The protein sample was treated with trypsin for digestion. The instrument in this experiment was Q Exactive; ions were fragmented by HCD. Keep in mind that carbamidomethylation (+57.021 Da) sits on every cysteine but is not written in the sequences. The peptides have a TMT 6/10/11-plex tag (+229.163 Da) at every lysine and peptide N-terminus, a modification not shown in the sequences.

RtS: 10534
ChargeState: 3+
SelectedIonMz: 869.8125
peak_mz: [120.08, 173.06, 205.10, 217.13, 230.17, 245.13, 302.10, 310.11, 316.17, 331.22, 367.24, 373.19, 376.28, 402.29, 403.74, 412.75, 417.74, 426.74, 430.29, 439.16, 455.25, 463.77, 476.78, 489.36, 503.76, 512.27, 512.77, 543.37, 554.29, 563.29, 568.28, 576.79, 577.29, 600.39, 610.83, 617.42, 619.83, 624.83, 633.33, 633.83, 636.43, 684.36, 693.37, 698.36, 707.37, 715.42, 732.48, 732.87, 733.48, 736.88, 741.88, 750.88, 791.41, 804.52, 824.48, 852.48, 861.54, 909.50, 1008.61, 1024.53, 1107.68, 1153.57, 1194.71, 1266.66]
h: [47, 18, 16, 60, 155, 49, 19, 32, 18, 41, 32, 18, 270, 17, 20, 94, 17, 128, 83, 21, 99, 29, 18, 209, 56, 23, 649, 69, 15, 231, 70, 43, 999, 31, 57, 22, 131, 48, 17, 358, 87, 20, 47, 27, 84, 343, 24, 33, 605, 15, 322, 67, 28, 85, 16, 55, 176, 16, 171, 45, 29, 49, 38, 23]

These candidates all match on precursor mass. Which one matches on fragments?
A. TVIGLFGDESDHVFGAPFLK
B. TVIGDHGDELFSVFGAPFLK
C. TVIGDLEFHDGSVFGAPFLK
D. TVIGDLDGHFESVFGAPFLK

(B)
The number of matched b and y ions is 14 for A, 27 for B, 17 for C and 17 for D.

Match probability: 0.99
Fragment ions:
imm F: 120.08
internal GD: 173.06
internal FG: 205.10
internal PF-CO: 217.13
intact tag: 230.17
internal PF: 245.13
internal GDE: 302.10
internal GDH: 310.11
internal APF: 316.17
b1: 331.22
y4++: 367.24
internal FGAP: 373.19
y1: 376.28
a2: 402.29
b6-H2O++: 417.74
b6++: 426.74
b2: 430.29
internal HGDE: 439.16
b7++: 455.25
y2: 489.36
b8-H2O++: 503.76
b8++: 512.77
b3: 543.37
b9-H2O++: 568.28
b9++: 577.29
b4: 600.39
b10-H2O++: 624.83
b10++: 633.83
y3: 636.43
b11-H2O++: 698.36
b11++: 707.37
b5: 715.42
y4: 733.48
b12-H2O++: 741.88
b12++: 750.88
b13-H2O++: 791.41
y5: 804.52
a6: 824.48
b6: 852.48
y6: 861.54
b7: 909.50
y7: 1008.61
b8: 1024.53
y8: 1107.68
b9: 1153.57
y9: 1194.71
b10: 1266.66